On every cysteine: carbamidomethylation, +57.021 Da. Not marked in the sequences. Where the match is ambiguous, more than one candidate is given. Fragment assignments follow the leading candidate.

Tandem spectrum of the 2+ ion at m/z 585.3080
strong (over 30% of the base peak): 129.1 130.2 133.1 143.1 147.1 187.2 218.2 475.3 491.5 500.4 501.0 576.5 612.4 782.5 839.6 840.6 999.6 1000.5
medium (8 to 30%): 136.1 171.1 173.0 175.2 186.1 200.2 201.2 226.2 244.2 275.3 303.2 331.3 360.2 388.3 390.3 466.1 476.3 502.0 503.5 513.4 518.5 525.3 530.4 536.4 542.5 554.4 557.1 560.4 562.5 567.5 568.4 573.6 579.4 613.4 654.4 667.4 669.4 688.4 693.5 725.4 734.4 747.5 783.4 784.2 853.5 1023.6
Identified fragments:
129.1 y1-H2O
143.1 a2
147.1 y1
171.1 b2
200.2 y2-H2O
201.2 y2-NH3
218.2 y2
303.2 a3
331.3 y3 or b3
360.2 a4
388.3 b4 or y4
475.3 y5
476.3 y5 iso1
500.4 y10(2+)
530.4 a6
557.1 y11(2+)
576.5 precursor-H2O(2+)
612.4 y6
613.4 y6 iso1
667.4 a7
725.4 y7
782.5 y8
783.4 y8 iso1
839.6 y9
840.6 y9 iso1
999.6 y10
1000.5 y10 iso1
1023.6 b11
Best match: GLCGGIHSGIAK, probability 0.99
PTMs: only the fixed ones
Formula: C49H84N16O15S
Error: -0.7 ppm
Intensity explained: 58%
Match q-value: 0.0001
Protein: ATP synthase subunit gamma (A0A913X804)
Protein's organism: Exaiptasia diaphana
Measured neutral mass: 1168.601 Da

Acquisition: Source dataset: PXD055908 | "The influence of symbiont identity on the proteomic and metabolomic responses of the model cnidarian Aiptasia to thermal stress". Organism: Exaiptasia diaphana. The sample: material: host tissue fraction (symbionts removed). Proteins were subjected to digestion with trypsin. Instrument: Orbitrap Fusion Lumos (fragmentation by HCD). Fragments were measured at unit resolution, so match them within 0.5 m/z.